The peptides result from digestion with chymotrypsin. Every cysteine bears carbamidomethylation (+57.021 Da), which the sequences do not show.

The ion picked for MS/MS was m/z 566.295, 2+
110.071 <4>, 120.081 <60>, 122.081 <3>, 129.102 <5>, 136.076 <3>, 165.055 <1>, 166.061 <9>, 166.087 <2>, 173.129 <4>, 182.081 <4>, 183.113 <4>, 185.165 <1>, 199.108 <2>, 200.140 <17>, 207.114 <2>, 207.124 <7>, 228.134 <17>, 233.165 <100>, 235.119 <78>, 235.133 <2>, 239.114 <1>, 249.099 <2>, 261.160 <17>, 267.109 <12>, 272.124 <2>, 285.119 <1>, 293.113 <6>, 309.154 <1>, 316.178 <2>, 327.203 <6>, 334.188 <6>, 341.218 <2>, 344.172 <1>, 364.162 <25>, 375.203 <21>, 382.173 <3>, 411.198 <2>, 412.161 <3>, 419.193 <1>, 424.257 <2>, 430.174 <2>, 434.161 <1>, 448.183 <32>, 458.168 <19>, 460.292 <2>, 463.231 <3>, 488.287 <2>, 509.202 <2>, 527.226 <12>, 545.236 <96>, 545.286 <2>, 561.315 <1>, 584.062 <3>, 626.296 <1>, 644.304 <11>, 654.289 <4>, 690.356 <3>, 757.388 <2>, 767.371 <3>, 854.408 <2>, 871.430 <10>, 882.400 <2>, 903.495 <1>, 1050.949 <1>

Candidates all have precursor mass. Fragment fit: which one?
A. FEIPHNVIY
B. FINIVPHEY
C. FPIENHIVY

Result: B, FINIVPHEY. Tally of matched b and y ions: 1 for A, 9 for B and 1 for C.

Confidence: 0.99
Fragment assignments:
110.071 imm H
120.081 imm F
136.076 imm Y
182.081 y1
200.140 int(IN-CO)
207.124 int(PH-CO)
228.134 int(IN)
233.165 a2
235.119 int(PH)
239.114 int(HE-CO)
249.099 int(HE-H2O)
261.160 b2
267.109 int(HE)
293.113 y2-H2O
327.203 int(NIV)
334.188 int(VPH)
341.218 int(INI)
364.162 int(PHE)
375.203 b3
424.257 int(NIVP)
430.174 y3-H2O
448.183 y3
460.292 a4
463.231 int(VPHE)
488.287 b4
527.226 y4-H2O
545.236 y4
626.296 y5-H2O
644.304 y5
757.388 y6
854.408 y7-NH3
871.430 y7